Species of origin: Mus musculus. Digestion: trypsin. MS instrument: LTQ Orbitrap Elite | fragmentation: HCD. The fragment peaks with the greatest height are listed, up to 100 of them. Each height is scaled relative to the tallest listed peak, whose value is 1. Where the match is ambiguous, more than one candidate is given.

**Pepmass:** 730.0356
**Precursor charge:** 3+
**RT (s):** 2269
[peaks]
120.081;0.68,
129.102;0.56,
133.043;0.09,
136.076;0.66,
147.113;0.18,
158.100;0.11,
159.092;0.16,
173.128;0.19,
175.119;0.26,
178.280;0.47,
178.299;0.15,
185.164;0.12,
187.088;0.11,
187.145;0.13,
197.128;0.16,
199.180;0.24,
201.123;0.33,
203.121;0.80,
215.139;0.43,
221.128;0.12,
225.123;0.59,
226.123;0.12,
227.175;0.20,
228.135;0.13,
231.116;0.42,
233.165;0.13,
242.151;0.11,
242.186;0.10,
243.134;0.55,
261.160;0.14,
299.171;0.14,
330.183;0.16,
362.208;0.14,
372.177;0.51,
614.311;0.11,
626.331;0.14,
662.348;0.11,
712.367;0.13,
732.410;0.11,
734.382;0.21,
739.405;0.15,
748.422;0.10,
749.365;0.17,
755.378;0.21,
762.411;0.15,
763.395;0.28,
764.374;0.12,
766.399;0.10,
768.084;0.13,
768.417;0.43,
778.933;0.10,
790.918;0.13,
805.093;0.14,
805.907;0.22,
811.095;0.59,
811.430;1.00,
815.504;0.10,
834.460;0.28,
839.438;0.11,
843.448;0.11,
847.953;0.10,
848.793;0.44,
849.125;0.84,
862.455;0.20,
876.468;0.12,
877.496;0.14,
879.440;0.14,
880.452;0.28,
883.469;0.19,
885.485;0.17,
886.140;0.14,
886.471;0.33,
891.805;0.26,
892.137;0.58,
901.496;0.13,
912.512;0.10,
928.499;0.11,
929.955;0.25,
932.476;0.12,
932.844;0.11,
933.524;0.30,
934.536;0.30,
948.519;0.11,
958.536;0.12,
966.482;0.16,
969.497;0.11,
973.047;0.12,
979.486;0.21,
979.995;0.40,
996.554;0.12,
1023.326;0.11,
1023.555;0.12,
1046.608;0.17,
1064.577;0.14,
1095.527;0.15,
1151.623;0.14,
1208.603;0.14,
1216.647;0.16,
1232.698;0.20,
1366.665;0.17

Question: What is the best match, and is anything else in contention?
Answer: MVVTFLMSALESMC[Carbamidomethyl]KELAK (99%)

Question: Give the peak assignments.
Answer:
147.11,y1+
879.44,y7+
966.48,y8+
1095.53,y9+
1208.60,y10+
1366.67,y12+
749.37,y13++
805.91,y14++
929.96,y16++
979.49,y17++
231.12,b2+
330.18,b3+
129.10,y1-H2O+
201.12,y2-NH3+
203.12,a2+
120.08,F immonium
133.04,C(cam) immonium
980.00,y17++ 13C

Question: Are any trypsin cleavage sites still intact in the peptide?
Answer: 1; cleavage was missed after K15.

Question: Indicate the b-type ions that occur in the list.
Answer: b2 and b3.